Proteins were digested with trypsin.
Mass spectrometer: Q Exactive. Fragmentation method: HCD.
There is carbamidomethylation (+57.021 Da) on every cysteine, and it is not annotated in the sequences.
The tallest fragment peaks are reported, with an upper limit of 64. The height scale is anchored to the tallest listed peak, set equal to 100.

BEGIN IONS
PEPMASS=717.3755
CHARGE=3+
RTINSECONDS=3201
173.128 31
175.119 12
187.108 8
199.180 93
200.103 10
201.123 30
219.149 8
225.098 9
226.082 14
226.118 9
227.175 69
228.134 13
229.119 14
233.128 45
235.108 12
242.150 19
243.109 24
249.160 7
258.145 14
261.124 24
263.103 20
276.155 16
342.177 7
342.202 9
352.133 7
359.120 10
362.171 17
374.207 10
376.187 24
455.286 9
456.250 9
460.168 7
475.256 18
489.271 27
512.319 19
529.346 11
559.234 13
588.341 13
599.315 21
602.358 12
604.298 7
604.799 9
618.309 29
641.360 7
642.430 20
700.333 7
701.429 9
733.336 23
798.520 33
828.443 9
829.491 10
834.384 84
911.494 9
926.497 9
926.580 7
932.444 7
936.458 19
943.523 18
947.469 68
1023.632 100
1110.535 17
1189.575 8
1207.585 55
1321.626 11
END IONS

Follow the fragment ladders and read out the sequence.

From precursor m/z 717.3755 and charge 3+, the neutral mass comes to 2149.105 Da.

y ladder, read from the C-terminal end, beginning with water plus a proton (19.018):
y2 276.155: +257.137 = a gap that may be E + K, or R + T (this step gives no order)
y4 489.271: +213.116 = a gap that may be G + R, or N + V (this step gives no order)
y5 618.309: +129.038 = E
y6 733.336: +115.027 = D
y7 834.384: +101.048 = T
y8 947.469: +113.085 = L/I
y9 1110.535: +163.066 = Y
y10 1207.585: +97.050 = P
y11 1321.626: +114.041 = N
From the end of the y ladder to the whole peptide (MH+): 828.49 = a gap (residues unknown)

b series, N-terminal end first, starting from the mass of a proton (1.007):
b2 227.175: +226.168 = a gap consistent with L/I + L/I
b4 455.286: +228.111 = a gap that may be D + L/I, or E + V, or M + P (this step gives no order)
b5 602.358: +147.072 = F
b6 701.429: +99.071 = V
b7 829.491: +128.062 = Q
b8 943.523: +114.032 = N

The steps fix {226.168}{228.111}FVQNPYLTDE{213.116}{257.137}, where a mass stands for residues that they leave open. Mass does not tell L from I, so L stands for either.

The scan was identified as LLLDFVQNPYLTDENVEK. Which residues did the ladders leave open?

226.168 = LL (calculated 226.168)
228.111 = LD (calculated 228.111)
213.116 = NV (calculated 213.111)
257.137 = EK (calculated 257.138)
The peptide's calculated mass is 2149.094 Da.

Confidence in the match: 99%
Fragment assignments: 199.180 is a2, 201.123 is internal-LD-28, 227.175 is b2, 228.134 is internal-VQ, 229.119 is internal-LD, 233.128 is internal-PY-28, 235.108 is internal-DF-28, 243.109 is internal-QN, 258.145 is y2-18, 261.124 is internal-PY, 263.103 is internal-DF, 276.155 is y2, 342.177 is internal-VQN, 342.202 is internal-LLD, 359.120 is internal-DEN, 362.171 is internal-DFV, 374.207 is internal-PYL, 376.187 is internal-LDF, 455.286 is b4, 460.168 is internal-TDEN, 475.256 is internal-LDFV, 489.271 is y4, 602.358 is b5, 604.298 is y10^2, 604.799 is y10^2+i, 618.309 is y5, 701.429 is b6, 733.336 is y6, 829.491 is b7, 834.384 is y7, 926.497 is b8-17, 943.523 is b8, 947.469 is y8, 1110.535 is y9, 1189.575 is y10-18, 1207.585 is y10, 1321.626 is y11